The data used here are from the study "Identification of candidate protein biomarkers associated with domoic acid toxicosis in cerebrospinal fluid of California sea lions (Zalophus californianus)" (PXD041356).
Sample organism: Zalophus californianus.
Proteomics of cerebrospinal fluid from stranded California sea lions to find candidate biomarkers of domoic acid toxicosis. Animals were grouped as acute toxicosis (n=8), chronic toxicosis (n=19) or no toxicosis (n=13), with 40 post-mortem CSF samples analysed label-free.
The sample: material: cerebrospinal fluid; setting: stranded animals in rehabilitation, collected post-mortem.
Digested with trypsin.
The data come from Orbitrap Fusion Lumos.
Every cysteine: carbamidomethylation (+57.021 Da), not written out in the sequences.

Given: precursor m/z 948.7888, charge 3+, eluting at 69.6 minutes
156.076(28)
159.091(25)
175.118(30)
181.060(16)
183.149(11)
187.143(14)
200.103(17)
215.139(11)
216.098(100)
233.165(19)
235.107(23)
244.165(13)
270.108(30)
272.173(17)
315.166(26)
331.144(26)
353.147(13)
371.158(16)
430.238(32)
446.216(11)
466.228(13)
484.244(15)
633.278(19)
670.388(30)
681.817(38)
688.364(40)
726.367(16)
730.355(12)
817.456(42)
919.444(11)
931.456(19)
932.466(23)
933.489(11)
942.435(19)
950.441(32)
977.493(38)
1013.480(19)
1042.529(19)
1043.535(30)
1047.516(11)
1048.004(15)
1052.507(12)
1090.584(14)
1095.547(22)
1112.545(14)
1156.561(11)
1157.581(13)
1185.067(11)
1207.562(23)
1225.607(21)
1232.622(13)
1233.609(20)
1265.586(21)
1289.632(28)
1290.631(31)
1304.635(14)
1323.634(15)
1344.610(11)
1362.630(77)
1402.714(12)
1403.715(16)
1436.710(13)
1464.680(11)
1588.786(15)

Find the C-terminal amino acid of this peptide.
It is arginine (R).

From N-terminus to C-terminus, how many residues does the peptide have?
25 residues.

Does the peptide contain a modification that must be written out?
Nope.

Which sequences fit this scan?
SQVYSWGSNTFGQLGHYDFPTTVPR, probability 99%

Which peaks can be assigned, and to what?
159.091 Imm-W; 175.118 y1; 216.098 b2; 272.173 y2; 315.166 b3; 670.388 y6; 817.456 y7; 932.466 y8; 1047.516 y19^2; 1095.547 y9; 1232.622 y10; 1265.586 y22^2; 1289.632 y11; 1290.631 y11 13C; 1402.714 y12; 1403.715 y12 13C

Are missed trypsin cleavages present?
None were missed.

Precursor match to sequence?
Using the theoretical m/z of 948.7841, one obtains an error of +5.0 ppm.